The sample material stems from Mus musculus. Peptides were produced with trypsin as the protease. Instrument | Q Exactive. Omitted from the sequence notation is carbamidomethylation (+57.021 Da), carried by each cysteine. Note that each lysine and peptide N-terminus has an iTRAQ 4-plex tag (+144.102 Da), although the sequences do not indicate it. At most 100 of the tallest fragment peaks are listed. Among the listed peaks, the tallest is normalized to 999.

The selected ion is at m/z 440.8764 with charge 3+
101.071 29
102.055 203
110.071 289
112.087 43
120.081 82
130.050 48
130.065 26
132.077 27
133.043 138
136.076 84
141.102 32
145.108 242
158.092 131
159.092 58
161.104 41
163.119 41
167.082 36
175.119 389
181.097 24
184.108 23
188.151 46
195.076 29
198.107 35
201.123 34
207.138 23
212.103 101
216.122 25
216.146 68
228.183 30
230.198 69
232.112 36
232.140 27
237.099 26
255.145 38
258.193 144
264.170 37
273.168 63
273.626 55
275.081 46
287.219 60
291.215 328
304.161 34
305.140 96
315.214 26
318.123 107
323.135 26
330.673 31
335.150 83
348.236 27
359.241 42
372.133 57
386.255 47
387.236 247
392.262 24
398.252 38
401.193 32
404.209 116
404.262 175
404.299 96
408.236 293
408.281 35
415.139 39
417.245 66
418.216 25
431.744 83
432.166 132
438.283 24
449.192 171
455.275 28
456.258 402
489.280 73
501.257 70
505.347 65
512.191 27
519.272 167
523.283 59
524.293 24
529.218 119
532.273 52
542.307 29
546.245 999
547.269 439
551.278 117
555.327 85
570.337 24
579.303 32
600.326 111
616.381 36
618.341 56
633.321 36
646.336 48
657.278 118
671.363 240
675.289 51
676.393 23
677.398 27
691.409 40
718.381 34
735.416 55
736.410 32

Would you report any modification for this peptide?
No, none to report.

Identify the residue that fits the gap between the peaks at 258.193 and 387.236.
The residue mass of glutamate (E) is 129.043, which matches the gap of 129.043.

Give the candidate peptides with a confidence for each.
LECVEPNCR, firm

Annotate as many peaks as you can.
175.119 y1 | 335.150 y2 | 449.192 y3 | 546.245 y4 | 273.626 y4^2 | 675.289 y5 | 258.193 b1 | 387.236 b2 | 547.269 b3 | 646.336 b4 | 158.092 y1-NH3 | 318.123 y2-NH3 | 432.166 y3-NH3 | 529.218 y4-NH3 | 657.278 y5-H2O | 230.198 a1 | 359.241 a2 | 519.272 a3 | 618.341 a4 | 372.133 int PNC | 102.055 imm. E | 112.087 imm. R-NH3 | 133.043 imm. C(cam) | 145.108 whole tag

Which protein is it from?
Large ribosomal subunit protein eL42 (Rpl36a, P83882), residues 70 to 78.

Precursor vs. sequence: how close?
The calculated m/z equals 440.8767; accordingly, the error equals -0.8 ppm.

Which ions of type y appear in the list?
y1, y2, y3, y4 and y5.